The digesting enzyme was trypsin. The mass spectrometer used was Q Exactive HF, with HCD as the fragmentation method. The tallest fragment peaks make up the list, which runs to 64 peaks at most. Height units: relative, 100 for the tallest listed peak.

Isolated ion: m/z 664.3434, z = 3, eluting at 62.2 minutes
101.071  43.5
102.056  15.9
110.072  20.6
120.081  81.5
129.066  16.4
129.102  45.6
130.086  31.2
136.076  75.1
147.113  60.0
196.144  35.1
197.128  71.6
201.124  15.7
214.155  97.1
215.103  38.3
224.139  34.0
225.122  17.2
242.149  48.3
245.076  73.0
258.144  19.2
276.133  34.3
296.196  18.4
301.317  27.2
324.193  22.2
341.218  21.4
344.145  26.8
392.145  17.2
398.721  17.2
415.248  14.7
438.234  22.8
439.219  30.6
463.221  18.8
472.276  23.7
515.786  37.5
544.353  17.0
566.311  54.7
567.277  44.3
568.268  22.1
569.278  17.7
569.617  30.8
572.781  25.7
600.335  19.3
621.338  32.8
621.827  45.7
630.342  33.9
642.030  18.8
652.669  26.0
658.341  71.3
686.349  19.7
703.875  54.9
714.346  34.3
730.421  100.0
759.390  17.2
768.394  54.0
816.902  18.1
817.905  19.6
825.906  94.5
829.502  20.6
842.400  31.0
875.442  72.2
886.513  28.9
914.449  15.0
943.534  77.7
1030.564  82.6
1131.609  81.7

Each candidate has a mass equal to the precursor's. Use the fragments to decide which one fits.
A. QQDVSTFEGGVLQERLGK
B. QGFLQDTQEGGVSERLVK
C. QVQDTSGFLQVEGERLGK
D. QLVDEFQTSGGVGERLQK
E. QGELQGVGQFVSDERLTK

D, i.e. QLVDEFQTSGGVGERLQK.

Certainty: high
Ion assignments:
a1 101.071
Imm-E 102.056
Imm-F 120.081
y1-H2O 129.102
y1-NH3 130.086
y1 147.113
a2 214.155
int. VD 215.103
b2-H2O 224.139
b2-NH3 225.122
b2 242.149
int. DE 245.076
y2-NH3 258.144
int. FQ 276.133
b3-NH3 324.193
b3 341.218
int. VDE 344.145
int. DEF 392.145
y7^2 415.248
b4-H2O 438.234
b4-NH3 439.219
y9^2 472.276
y10^2 515.786
y4 544.353
y11^2 566.311
b5-H2O 567.277
b5-NH3 568.268
y12-H2O^2 621.338
y12-NH3^2 621.827
y12^2 630.342
prec-H2O^3 658.341
y13^2 703.875
b6-H2O 714.346
y6 730.421
y14-H2O^2 759.390
y14^2 768.394
y15-H2O^2 816.902
y15^2 825.906
b7-H2O 842.400
y16^2 875.442
y8 886.513
b17-NH3^2 914.449
y9 943.534
y10 1030.564
y11 1131.609